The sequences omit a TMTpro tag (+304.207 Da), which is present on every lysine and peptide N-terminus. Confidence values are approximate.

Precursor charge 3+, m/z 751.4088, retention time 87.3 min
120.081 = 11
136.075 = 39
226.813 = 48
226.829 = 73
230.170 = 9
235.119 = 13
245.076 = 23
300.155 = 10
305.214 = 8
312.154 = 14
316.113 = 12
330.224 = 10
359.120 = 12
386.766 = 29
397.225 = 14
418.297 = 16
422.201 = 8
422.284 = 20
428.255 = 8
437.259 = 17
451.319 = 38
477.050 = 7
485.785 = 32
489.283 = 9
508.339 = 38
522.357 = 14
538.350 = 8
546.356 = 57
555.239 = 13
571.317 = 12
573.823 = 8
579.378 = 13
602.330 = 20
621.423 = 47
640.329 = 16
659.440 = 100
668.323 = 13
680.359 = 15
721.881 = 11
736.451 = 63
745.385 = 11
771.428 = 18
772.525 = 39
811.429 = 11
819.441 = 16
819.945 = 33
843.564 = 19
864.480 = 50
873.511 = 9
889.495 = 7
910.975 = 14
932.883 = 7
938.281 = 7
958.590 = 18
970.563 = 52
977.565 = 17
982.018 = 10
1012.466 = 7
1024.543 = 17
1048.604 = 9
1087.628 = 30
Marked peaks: 451.319 -> y1; 508.339 -> y2; 579.378 -> y3; 418.297 -> b1; 680.359 -> b3; 864.480 -> b5; 977.565 -> b6; 1048.604 -> b7; 721.881 -> y11-NH3++; 120.081 -> imm F; 136.075 -> imm Y; 305.214 -> cleaved tag
Call: LM(+15.99)DLAIAEGEYFAGK (99%)
Molecular formula: C90[13C]14H164N18[15N]4O30S
Theoretical neutral mass: 2251.2056 Da
Error: -0.4 ppm
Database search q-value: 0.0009
Protein match: Poxvirus G6 (Bd3605, Q6MHE4)
Position in protein: 95-109
Precursor neutral mass: 2251.205 Da
Probably co-isolated: LQILADEYLPVDEGGIPHDGLK, charge 4, m/z 750.92; its peaks: 546.356 -> b2; 621.423 -> y3; 659.440 -> b3; 736.451 -> y4; 772.525 -> b4; 843.564 -> b5; 873.511 -> y5; 958.590 -> b6; 970.563 -> y6; 1087.628 -> b7

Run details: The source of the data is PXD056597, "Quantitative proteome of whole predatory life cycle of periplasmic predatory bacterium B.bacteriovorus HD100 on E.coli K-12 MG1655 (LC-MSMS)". Derived from Bdellovibrio bacteriovorus HD100. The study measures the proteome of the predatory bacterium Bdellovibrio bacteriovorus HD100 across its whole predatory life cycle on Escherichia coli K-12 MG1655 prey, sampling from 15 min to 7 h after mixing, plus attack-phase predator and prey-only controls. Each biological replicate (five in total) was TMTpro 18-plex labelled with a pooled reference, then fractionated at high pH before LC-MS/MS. The proteins had been digested by trypsin. What were the spectra measured on? Orbitrap Fusion Lumos.